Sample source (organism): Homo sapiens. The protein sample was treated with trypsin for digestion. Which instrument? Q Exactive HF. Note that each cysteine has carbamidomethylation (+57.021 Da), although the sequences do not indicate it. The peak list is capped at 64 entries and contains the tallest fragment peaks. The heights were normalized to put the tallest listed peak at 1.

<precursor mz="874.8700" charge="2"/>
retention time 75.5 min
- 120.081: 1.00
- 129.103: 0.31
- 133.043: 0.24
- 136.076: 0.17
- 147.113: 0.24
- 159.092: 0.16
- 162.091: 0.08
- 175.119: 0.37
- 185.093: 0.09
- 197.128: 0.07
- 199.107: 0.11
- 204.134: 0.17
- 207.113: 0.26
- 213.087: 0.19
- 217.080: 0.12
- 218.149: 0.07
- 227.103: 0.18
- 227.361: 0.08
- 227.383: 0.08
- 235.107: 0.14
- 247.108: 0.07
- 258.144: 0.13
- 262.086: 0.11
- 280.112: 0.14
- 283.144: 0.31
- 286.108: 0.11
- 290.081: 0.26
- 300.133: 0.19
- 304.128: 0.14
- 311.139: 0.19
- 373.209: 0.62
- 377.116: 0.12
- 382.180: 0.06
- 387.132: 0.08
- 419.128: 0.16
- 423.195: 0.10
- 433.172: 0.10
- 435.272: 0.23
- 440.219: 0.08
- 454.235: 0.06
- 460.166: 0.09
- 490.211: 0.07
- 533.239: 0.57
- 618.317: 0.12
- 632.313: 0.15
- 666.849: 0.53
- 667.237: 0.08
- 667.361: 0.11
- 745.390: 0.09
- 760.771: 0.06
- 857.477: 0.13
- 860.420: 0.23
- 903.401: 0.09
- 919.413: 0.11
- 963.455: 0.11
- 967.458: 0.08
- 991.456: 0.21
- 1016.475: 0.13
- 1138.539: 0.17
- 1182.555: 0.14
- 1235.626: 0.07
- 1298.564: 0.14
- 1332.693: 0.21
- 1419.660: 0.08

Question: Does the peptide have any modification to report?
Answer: Modifications to report: none.

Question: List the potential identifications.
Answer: {"FSSECFMDLVCPEK": "near certain, 99%"}

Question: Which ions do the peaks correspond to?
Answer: {"120.08": "F immonium", "129.10": "y1-H2O+", "133.04": "C(cam) immonium", "147.11": "y1+", "207.11": "a2+", "235.11": "b2+", "258.14": "y2-H2O+", "304.13": "b3-H2O+", "373.21": "y3+", "387.13": "CPE internal", "433.17": "b4-H2O+", "533.24": "y4+", "632.31": "y5+", "745.39": "y6+", "860.42": "y7+", "991.46": "y8+", "1138.54": "y9+", "1298.56": "y10+"}

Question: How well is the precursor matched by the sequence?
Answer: Error -0.1 ppm vs. calculated m/z 874.8701.

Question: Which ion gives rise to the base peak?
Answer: Identity of m/z 120.081: F immonium - the immonium ion of phenylalanine.

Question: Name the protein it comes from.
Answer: Slit homolog 3 protein (SLIT3, O75094), residues 495 to 508.